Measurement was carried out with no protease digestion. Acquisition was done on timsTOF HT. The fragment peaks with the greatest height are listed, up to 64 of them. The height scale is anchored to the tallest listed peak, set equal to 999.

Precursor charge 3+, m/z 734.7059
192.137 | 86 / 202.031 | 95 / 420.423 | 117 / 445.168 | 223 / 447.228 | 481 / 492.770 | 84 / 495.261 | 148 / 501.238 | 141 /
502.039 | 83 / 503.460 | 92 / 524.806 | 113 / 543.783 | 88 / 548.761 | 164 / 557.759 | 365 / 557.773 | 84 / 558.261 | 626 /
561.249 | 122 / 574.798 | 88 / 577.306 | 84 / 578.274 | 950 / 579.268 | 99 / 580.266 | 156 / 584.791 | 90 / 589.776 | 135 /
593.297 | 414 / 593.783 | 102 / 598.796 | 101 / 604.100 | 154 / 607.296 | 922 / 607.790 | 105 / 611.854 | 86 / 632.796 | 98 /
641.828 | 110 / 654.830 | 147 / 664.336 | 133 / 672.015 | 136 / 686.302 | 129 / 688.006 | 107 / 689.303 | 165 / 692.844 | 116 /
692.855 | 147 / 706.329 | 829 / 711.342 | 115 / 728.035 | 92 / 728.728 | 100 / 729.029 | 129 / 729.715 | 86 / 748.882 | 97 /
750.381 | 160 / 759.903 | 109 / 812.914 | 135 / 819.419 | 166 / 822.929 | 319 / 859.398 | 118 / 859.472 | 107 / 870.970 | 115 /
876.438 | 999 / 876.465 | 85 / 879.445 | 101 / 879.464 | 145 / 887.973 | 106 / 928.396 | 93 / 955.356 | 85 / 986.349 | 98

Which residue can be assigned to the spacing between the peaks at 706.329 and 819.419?
Observed difference: 113.090. Matching residue: leucine or isoleucine (L/I). Residue mass: 113.084.

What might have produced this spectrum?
{"SDNQLQEGKNVIGLQMGTNR": 0.99}

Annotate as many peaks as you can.
b(4)+ 445.168
y(4)+ 447.228
y(9)++ 495.261
b(10)-H2O++ 548.761
b(10)++ 557.759
b(5)+ 558.261
y(5)-NH3+ 561.249
y(5)+ 578.274
y(11)-NH3++ 593.297
b(11)++ 607.296
b(12)-H2O++ 654.830
b(6)+ 686.302
y(6)-NH3+ 689.303
y(6)+ 706.329
prec-NH3+++ 729.029
b(14)++ 748.882
y(14)-NH3++ 750.381
b(15)++ 812.914
y(7)+ 819.419
y(15)++ 822.929
y(8)-NH3+ 859.398
y(16)-NH3++ 870.970
y(8)+ 876.438
y(16)++ 879.464

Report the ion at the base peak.
m/z 876.438: y(8)+, the last 8 residues (GLQMGTNR), charge 1+.